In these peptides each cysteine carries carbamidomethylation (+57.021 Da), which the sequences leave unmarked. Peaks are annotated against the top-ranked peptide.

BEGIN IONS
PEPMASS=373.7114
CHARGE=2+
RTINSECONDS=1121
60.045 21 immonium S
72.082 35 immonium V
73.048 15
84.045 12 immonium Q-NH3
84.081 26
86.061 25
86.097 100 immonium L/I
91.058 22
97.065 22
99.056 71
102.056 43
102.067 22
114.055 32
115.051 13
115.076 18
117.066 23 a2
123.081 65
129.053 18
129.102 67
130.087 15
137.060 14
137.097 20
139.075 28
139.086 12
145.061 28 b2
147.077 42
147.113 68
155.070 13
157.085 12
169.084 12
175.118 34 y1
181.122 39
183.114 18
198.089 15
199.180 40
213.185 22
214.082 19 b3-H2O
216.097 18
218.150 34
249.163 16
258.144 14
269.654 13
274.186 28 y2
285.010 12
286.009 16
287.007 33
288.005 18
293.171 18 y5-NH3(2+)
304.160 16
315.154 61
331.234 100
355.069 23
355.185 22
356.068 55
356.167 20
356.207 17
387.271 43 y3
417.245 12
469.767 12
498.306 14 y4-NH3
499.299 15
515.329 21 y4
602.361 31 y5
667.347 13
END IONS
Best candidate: GSSQLVR
Certainty: 95%
Chemical formula: C30H55N11O11 | Calculated monoisotopic mass: 745.4083 Da | Cleavages seen: 5 of 6 | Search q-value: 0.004 | Source protein: Delta-1-pyrroline-5-carboxylate synthase (Aldh18a1, Q9Z110) | Species: Mus musculus | Measured neutral mass: 745.408 Da | Residues the ladder does not order: G1-S2

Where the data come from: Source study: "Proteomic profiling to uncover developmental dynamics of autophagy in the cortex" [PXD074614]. Sampled organism(s): Mus musculus. Sample details: material: cortical synaptosomes; genotype: wild type; time: postnatal day 5. The protease used was trypsin. Recorded on Q Exactive.